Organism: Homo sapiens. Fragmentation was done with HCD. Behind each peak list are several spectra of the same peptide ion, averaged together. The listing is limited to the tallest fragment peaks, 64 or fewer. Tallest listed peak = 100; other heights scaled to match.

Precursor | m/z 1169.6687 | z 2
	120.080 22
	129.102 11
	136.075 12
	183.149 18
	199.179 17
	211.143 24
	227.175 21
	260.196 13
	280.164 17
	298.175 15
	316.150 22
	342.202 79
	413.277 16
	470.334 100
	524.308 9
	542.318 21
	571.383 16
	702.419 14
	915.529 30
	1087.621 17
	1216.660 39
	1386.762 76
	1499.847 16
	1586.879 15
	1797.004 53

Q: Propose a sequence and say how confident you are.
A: {"LLDVTPLSLGIETAGGVMTPLIK": "very high"}

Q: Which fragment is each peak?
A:
y4	470.334
b3	342.202
y14	1386.762
y18	1797.004
y12	1216.660
y9	915.529
internal PL	211.143
internal DVT	316.150
b5	542.318
b2	227.175
internal PL-28	183.149
internal VTP-18	280.164
y11	1087.621
a2	199.179
y15	1499.847
y5	571.383
internal VTP	298.175
y16	1586.879
y6	702.419
y2	260.196
y1-18	129.102
b5-18	524.308

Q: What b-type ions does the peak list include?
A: b2, b3 and b5.

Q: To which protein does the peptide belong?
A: Heat shock-related 70 kDa protein 2 (HSPA2, P54652), residues 396 to 418.

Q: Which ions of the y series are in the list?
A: y2, y4, y5, y6, y9, y11, y12, y14, y15, y16 and y18.

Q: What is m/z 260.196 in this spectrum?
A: m/z 260.196 is y2: the last 2 residues (IK), charge 1+.